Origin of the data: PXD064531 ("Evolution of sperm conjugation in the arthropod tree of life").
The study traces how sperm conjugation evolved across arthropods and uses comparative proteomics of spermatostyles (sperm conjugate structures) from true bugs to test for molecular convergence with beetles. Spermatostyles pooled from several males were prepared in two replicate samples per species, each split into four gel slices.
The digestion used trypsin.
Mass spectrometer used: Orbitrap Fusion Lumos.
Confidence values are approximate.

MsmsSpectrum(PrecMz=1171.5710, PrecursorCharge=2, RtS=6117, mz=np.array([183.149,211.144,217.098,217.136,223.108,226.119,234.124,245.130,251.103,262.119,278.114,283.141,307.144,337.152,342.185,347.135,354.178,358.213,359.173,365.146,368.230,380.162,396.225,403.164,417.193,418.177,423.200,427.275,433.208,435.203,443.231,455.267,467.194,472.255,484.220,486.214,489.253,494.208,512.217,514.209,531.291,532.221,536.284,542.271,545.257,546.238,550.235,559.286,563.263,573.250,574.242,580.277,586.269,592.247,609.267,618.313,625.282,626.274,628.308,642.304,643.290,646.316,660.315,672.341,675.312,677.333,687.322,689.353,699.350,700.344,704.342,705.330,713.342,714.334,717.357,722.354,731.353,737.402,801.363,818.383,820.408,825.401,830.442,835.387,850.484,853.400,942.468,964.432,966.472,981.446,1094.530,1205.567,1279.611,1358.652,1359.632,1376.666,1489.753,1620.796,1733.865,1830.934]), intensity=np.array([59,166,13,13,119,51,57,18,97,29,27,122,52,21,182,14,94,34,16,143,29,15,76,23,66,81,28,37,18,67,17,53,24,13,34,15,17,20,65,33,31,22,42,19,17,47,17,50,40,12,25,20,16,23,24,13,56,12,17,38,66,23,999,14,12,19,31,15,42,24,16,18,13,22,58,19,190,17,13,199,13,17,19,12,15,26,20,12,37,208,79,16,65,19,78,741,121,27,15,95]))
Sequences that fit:
1. SYNFPLMLPGQIYSAPQQC(cam)K	99%
PTMs: carbamidomethylation on C19
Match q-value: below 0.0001
Marked peaks:
ion	m/z
int PL-CO	183.149
int PL	211.144
int FP-CO	217.136
a2	223.108
int PQ	226.119
int NF-CO	234.124
int FP	245.130
b2	251.103
int NF	262.119
int YN	278.114
int PGQ	283.141
y2	307.144
a3	337.152
int PLM	342.185
b3-H2O	347.135
int PQQ	354.178
int FPL	358.213
int NFP	359.173
b3	365.146
int LPGQ	396.225
y3-H2O	417.193
y3-NH3	418.177
y3	435.203
int PLML	455.267
int NFPL	472.255
a4	484.220
int FPLM	489.253
b4-H2O	494.208
b4	512.217
int PQQC(cam)	514.209
y4-NH3	546.238
int PGQIY	559.286
y4	563.263
b5-NH3	592.247
b5	609.267
y5-NH3	643.290
y5	660.315
b6-H2O	704.342
b6-NH3	705.330
y6-NH3	714.334
b6	722.354
y6	731.353
y7-NH3	801.363
y7	818.383
a7	825.401
b7-H2O	835.387
b7	853.400
y8-NH3	964.432
b8	966.472
y8	981.446
y9	1094.530
y10-NH3	1205.567
y11	1279.611
y12-H2O	1358.652
y12-NH3	1359.632
y12	1376.666
y13	1489.753
y14	1620.796
y15	1733.865
y16	1830.934